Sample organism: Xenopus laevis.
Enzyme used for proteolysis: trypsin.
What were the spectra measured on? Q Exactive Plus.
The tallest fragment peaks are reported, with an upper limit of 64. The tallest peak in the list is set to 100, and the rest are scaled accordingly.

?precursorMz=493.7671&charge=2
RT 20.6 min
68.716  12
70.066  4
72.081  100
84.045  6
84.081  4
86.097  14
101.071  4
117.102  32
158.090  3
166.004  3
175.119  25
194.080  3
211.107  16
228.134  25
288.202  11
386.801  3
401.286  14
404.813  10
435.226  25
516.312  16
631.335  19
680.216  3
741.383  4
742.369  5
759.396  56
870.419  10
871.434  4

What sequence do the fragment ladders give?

Precursor neutral mass is 985.520 Da (m/z 493.7671, charge state 2+).

y ions in order from the C-terminus, measured from water plus a proton (19.018):
y1 175.119: +156.101 = R
y2 288.202: +113.083 = L/I
y3 401.286: +113.084 = L/I
y4 516.312: +115.026 = D
y5 631.335: +115.023 = D
y6 759.396: +128.061 = Q
The last y ion falls 227.13 short of MH+, which corresponds to a gap consistent with A + R, or L/I + N, or Q + V

Together the steps give {227.13}QDDLLR, with each open stretch written as its mass. Any L could be I.

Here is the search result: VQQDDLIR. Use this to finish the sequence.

227.13: VQ, 227.127 by calculation
Its calculated mass is 985.519 Da, and the precursor gives 985.520.

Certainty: 0.99
Ion assignments: immonium V = 72.081, immonium Q-NH3 = 84.045, immonium L/I = 86.097, immonium Q = 101.071, y1-NH3 = 158.090, y1 = 175.119, b2-NH3 = 211.107, b2 = 228.134, y2 = 288.202, y3 = 401.286, y7-H2O^2 = 435.226, y4 = 516.312, y5 = 631.335, y6-H2O = 741.383, y6-NH3 = 742.369, y6 = 759.396